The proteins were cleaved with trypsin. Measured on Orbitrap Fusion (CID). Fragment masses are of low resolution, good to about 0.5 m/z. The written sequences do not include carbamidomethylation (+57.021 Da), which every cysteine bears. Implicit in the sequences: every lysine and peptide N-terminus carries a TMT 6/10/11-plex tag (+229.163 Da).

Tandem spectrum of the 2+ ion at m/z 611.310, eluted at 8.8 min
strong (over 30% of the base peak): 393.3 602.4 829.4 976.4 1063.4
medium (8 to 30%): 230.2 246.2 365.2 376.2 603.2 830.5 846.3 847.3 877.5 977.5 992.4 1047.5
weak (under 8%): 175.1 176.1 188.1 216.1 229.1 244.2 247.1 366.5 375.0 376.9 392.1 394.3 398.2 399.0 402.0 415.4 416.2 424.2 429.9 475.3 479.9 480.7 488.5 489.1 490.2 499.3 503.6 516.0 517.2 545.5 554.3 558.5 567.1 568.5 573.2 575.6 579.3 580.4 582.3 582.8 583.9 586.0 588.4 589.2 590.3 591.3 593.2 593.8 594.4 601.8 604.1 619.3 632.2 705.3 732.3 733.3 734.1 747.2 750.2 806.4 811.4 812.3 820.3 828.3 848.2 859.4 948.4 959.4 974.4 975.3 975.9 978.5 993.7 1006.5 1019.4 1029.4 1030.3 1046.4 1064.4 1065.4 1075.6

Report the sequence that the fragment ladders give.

Precursor at m/z 611.310 and 2+, hence neutral mass 1220.605 Da.

y-ion series, C-terminus onward, starting at 19.018 (water plus a proton):
y1 175.1: +156.1 = R
y2 246.2: +71.1 = A
y(n) 603.2: +357.0 = a gap consistent with K(+229.16)
y(n) 732.3: +129.1 = E
y(n) 829.4: +97.1 = P
From the final y ion to the whole peptide (MH+): 392.2 = Y with the terminal +229.16

b ions read from the N-terminal end; the starting point is a proton (1.007):
b1 393.3: +392.3 = Y with the terminal +229.16
b3 619.3: +226.0 = a gap consistent with E + P, or L/I + L/I
b4 733.3: +114.0 = N
b5 847.3: +114.0 = N
b6 976.4: +129.1 = E
b7 1047.5: +71.1 = A
Final b -> MH+ less water: 156.1 = R

The matching sequence is YPENNEAR, which has a calculated mass of 1220.599 Da.

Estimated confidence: 99%
Fragment assignments: y(1)+ +R at 175.1, y(2)+ +A at 246.2, y(5)+ +NNE at 603.2, y(6)+ +E at 732.3, y(7)+ +P at 829.4, b(1)+ +Y at 393.3, b(3)+ +PE at 619.3, b(4)+ +N at 733.3, b(5)+ +N at 847.3, b(6)+ +E at 976.4, b(7)+ +A at 1047.5, y(2)-NH3+ at 229.1, y(7)-NH3+ at 812.3, b(6)-NH3+ at 959.4, a(1)+ at 365.2, a(3)+ at 591.3, a(4)+ at 705.3, a(6)+ at 948.4, p-H2O++ at 602.4, b(1)+ 13C at 394.3, y(5)+ 13C at 604.1, y(7)+ 13C at 830.5, b(5)+ 13C at 848.2, b(6)+ 13C at 977.5